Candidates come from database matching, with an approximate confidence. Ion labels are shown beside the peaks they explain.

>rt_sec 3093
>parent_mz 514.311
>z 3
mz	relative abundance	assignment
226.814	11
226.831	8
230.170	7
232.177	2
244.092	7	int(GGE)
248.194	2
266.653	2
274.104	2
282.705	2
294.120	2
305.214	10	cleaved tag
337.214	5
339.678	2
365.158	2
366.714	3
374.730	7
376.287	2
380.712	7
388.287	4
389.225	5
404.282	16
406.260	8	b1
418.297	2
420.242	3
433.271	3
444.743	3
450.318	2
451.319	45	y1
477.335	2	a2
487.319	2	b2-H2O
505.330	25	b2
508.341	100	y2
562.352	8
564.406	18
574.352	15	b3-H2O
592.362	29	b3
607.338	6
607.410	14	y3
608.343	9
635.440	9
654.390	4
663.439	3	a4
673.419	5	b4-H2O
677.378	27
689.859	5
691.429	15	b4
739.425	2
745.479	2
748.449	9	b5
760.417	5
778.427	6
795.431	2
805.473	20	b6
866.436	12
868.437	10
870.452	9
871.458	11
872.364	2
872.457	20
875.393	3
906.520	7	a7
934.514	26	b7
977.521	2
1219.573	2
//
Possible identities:
- (tmtpro)-TVSVGGEVGK(tmtpro) [99%]
Mods: a TMTpro tag on the N-terminus and a TMTpro tag on K10
Molecular formula: C55[13C]14H119N13[15N]4O21
Calculated mass: 1539.9118 Da
Intensity explained: 55%
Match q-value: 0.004
Neutral mass: 1539.911 Da
Order taken from the database: none

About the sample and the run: Enzymatic digestion was performed using trypsin. Data acquired on Orbitrap Fusion Lumos.